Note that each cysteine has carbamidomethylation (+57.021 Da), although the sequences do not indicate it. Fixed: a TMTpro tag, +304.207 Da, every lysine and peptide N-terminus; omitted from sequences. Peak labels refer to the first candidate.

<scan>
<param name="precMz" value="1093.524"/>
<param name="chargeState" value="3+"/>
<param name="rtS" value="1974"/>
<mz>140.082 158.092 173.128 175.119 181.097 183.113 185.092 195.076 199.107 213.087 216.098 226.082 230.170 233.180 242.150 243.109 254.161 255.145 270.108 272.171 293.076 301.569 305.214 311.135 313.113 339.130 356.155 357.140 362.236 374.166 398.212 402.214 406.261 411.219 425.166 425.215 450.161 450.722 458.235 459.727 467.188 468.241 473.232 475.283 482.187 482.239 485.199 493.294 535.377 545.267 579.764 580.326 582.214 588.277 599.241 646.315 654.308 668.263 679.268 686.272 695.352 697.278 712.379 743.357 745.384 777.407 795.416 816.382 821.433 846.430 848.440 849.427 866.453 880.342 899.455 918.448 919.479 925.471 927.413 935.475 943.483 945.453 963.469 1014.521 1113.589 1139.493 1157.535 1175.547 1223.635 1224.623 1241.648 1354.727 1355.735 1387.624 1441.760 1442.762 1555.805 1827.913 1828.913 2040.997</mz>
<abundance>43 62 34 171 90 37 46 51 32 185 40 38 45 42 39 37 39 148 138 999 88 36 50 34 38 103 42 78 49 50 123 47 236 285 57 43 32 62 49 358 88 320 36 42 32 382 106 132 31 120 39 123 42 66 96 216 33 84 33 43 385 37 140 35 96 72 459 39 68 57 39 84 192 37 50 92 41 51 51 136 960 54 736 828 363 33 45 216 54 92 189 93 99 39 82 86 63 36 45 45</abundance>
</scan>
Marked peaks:
- y1 +R, 175.119
- y2 +P, 272.171
- y4 +GE, 458.235
- y5 +S, 545.267
- y6 +T, 646.315
- y7 +V, 745.384
- y8 +T, 846.430
- y9 +P, 943.483
- y10 +A, 1014.521
- y11 +V, 1113.589
- y12 +Q, 1241.648
- y13 +L, 1354.727
- y14 +S, 1441.760
- y15 +N, 1555.805
- y18 +GSQ, 1827.913
- b1 +T, 406.261
- b2 +S, 493.294
- b3 +S, 580.326
- b4 +D, 695.352
- y1-NH3, 158.092
- y2-H2O, 254.161
- y2-NH3, 255.145
- y9-H2O, 925.471
- y12-H2O, 1223.635
- y12-NH3, 1224.623
- y14-H2O²⁺, 712.379
- y19-NH3²⁺, 963.469
- b2-H2O, 475.283
- b6-CH4SO, 849.427
- b9-CH4SO, 1175.547
- b11-CH4SO, 1387.624
- PT-H2O internal, 181.097
- PD-CO internal, 185.092
- PT internal, 199.107
- PD internal, 213.087
- SQ internal, 216.098
- LQ internal, 242.150
- QN internal, 243.109
- PDG internal, 270.108
- PDGS internal, 357.140
- PDPD internal, 425.166
- PDPDG internal, 482.187
- PDGSQ internal, 485.199
- PDGSQN internal, 599.241
- tag ion, 305.214
- y13 iso1, 1355.735
- y14 iso1, 1442.762
- y18 iso1, 1828.913
Sequences that fit:
1. TSSDM[+15.9949]ANPDPDGSQNSLQVAPTVTSGEPR: 90%
Mods: oxidation on M5
Molecular formula: C127[13C]7H217N37[15N]2O54S
Theoretical neutral mass: 3277.5329 Da
Matched intensity: 65%
Protein match: Membrane-associated phosphatidylinositol transfer protein 1 (Pitpnm1, Q5U2N3)
Taxon: Rattus norvegicus

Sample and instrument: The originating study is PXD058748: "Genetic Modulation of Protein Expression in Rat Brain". Origin (species): Rattus norvegicus. Sample conditions: material: whole brain. Digestion protease: trypsin. Setup: Orbitrap Fusion, HCD.